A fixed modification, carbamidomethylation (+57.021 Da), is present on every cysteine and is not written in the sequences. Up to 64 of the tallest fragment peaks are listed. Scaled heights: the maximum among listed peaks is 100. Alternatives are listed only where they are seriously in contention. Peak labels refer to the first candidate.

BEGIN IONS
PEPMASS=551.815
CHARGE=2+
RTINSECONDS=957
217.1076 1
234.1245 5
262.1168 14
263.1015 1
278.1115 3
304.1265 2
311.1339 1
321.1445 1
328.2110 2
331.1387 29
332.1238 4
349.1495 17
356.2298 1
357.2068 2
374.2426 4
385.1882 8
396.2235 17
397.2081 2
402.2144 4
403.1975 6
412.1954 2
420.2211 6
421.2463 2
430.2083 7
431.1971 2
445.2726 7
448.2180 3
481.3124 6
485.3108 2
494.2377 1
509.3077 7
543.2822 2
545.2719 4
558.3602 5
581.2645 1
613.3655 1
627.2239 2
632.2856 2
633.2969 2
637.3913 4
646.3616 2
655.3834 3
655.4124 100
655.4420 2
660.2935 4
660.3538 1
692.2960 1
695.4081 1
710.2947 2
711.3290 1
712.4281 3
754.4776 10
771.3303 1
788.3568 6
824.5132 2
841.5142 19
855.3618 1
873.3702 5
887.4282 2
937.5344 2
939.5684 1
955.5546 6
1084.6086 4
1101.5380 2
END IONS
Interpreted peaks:
  374.2426 y3 +NIK
  445.2726 y4 +A
  558.3602 y5 +I
  655.4124 y6 +P
  328.2110 y6²⁺
  754.4776 y7 +V
  841.5142 y8 +S
  955.5546 y9 +N
  262.1168 b2 +FN
  349.1495 b3 +S
  448.2180 b4 +V
  545.2719 b5 +P
  356.2298 y3-H2O
  357.2068 y3-NH3
  937.5344 y9-H2O
  331.1387 b3-H2O
  332.1238 b3-NH3
  430.2083 b4-H2O
  431.1971 b4-NH3
  234.1245 a2
  420.2211 a4
  396.2235 int PIAN
  509.3077 int PIANI
Peptide candidates: {"FNSVPIANIK": "99%"}
Mods: none
Chemical formula: C51H83N13O14
Theoretical neutral mass: 1101.6182 Da
Bonds covered: 7 of 9
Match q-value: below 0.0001
From protein: DSC E3 ubiquitin ligase complex subunit 3 (DSC3, Q12015)
Protein positions: 230-239

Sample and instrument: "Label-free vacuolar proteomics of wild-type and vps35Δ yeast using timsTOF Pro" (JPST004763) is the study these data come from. Organism(s): Saccharomyces cerevisiae. The protein sample was treated with trypsin for digestion. Instrument for these spectra: timsTOF Pro.